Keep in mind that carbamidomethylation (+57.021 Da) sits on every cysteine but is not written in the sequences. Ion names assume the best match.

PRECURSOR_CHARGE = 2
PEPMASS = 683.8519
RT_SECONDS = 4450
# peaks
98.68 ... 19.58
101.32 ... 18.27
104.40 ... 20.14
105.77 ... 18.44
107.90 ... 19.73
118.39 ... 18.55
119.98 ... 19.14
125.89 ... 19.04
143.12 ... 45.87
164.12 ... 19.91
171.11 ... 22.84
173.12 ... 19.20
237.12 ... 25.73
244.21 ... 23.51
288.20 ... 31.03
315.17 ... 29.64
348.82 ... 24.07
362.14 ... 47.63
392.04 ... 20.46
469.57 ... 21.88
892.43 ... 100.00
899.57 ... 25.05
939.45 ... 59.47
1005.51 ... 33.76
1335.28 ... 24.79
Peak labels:
y2 288.20
y8 939.45
b2 171.11
b4 315.17
a2 143.12
Interpretation: AVGSISNTSFDIR (0.90)
Protein: Clustered mitochondria protein homolog (CLUH, A0A671XM97); Position in protein: 815-827; Taxon: Sparus aurata; Order taken from the database: A1-V2, G3-S4, S6-D11, I12-R13

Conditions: The sample was taken from Sparus aurata. The proteins underwent trypsin digestion. Analysis was carried out on Q Exactive.